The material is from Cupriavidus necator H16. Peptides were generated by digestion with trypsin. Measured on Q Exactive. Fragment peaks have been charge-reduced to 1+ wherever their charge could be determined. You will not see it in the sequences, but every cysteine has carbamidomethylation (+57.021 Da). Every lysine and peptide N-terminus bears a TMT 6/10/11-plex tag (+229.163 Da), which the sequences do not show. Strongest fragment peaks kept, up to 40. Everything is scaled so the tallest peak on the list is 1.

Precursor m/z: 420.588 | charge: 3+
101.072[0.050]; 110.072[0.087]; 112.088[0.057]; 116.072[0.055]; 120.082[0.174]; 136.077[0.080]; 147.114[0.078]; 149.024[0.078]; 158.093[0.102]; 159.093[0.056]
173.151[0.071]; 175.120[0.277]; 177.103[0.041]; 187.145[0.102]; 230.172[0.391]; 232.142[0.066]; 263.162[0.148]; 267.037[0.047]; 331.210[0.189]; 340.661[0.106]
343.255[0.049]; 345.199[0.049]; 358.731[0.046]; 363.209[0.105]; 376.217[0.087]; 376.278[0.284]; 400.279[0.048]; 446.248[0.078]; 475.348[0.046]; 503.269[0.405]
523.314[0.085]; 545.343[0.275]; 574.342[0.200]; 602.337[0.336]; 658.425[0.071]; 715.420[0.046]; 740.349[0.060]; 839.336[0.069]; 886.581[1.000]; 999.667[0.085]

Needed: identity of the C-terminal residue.
Arginine, symbol R.

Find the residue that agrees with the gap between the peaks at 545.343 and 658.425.
A gap of 113.082 fits leucine or isoleucine (L/I), residue mass 113.084.

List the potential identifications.
DTGVITLGVR [high, 99%]

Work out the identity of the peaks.
imm(R-NH3) 112.088; y1-NH3 158.093; y1 175.120; whole tag 230.172; y3 331.210; b1 345.199; b2 446.248; b3 503.269; y5 545.343; a4 574.342; b4 602.337; y6 658.425; b5 715.420

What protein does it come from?
ABC-type transporter, periplasmic component: PAAT family (H16_A0472, Q0KEE9), residues 35 to 44.

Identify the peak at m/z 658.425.
That's y6 at m/z 658.425, in other words the last 6 residues (ITLGVR), charge 1+.

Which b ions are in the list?
b1, b2, b3, b4 and b5.

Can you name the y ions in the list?
y1, y3, y5 and y6.